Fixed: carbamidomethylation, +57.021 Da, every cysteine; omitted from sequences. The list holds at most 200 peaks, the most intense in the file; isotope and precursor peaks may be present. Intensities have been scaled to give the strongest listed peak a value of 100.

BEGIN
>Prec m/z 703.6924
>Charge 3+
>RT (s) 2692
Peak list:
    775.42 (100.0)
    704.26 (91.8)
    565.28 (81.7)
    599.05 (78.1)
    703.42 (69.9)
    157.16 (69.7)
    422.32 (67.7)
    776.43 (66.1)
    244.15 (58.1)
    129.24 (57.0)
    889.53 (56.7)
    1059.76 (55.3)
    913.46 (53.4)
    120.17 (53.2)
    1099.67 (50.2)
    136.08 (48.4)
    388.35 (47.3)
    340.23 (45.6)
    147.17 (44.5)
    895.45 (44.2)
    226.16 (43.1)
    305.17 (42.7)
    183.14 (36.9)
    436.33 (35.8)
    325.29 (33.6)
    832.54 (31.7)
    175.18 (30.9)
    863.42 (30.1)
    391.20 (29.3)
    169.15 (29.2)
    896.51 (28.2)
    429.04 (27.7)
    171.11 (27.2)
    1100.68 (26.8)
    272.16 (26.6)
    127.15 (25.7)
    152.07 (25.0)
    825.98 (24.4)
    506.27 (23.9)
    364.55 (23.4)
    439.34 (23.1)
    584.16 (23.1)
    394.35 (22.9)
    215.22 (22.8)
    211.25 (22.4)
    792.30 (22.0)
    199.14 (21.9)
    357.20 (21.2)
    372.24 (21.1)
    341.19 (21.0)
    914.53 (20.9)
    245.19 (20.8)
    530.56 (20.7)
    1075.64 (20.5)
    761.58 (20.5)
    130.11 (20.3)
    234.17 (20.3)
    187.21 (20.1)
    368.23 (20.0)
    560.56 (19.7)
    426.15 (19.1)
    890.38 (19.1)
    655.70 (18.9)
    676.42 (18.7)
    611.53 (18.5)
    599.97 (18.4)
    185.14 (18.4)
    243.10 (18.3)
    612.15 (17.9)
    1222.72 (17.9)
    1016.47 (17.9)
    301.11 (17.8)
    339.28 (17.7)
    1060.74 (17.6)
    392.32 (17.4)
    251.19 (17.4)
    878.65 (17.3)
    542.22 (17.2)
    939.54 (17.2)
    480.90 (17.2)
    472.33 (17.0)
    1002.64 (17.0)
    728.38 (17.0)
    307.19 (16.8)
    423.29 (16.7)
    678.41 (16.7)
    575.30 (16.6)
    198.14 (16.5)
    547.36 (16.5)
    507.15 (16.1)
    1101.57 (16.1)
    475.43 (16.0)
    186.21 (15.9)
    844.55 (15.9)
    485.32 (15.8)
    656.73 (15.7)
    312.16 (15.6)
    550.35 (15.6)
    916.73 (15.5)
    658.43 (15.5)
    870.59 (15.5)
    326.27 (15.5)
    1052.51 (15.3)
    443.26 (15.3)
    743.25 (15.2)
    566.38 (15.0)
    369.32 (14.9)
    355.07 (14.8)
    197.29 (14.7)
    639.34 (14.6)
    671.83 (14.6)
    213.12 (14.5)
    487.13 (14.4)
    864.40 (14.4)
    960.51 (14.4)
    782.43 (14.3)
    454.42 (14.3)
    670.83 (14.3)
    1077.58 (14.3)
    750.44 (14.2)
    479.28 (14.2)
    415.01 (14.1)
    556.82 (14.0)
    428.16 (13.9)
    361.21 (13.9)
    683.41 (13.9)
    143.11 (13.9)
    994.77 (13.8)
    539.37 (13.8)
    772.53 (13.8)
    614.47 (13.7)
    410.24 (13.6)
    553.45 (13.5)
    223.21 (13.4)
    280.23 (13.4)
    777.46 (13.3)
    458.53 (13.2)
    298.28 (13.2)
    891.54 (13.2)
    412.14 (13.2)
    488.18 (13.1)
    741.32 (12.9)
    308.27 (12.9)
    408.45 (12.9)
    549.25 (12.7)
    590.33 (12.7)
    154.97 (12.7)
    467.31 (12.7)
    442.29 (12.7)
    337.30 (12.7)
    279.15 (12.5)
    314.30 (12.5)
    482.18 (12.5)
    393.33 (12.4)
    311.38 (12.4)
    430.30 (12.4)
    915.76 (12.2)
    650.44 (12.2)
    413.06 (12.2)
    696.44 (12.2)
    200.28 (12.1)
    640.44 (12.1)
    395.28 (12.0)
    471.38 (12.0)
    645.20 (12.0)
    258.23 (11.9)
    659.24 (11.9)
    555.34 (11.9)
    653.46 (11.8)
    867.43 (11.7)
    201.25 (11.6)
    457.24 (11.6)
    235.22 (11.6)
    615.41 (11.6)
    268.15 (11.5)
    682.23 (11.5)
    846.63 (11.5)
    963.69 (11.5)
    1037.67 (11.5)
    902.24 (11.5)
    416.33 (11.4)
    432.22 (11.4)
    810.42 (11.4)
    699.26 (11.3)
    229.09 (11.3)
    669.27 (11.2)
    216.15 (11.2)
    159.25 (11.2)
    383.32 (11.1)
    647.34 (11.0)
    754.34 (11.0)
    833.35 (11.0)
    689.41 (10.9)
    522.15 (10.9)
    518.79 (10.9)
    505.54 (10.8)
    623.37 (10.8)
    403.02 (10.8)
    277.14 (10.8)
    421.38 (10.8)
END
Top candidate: AATLQDQAGGPPLNPIEMASK (99%)
Precursor error: -0.9 ppm
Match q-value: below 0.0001
From protein: Cytochrome c peroxidase Ccp (ccp, P37197)
Species: Escherichia coli
Neutral mass: 2108.055 Da
Fragment annotation:
| m/z | ion |
|---|---|
| 143.11 | b2 |
| 147.17 | y1 |
| 226.16 | b3-H2O |
| 234.17 | y2 |
| 244.15 | b3 |
| 305.17 | y3 |
| 357.20 | b4 |
| 388.35 | y7++ |
| 436.33 | y4 |
| 467.31 | b5-H2O |
| 485.32 | b5 |
| 550.35 | y10++ |
| 565.28 | y5 |
| 566.38 | y5 M+1 |
| 599.05 | y11++ |
| 678.41 | y6 |
| 728.38 | b7 |
| 775.42 | y7 |
| 782.43 | b8-NH3 |
| 889.53 | y8 |
| 890.38 | y8 M+1 |
| 913.46 | b10 |
| 914.53 | b10 M+1 |
| 1002.64 | y9 |
| 1099.67 | y10 |
| 1100.68 | y10 M+1 |

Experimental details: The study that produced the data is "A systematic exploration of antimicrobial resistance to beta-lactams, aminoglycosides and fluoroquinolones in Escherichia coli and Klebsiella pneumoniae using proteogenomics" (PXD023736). Origin (species): Escherichia coli. Experimental condition: material: cell pellet; medium: Mueller-Hinton II broth; time: overnight culture. Protease for the digest: trypsin. Instrument: Orbitrap Fusion Lumos, HCD. Fragments were measured at unit resolution, so match them within 0.5 m/z.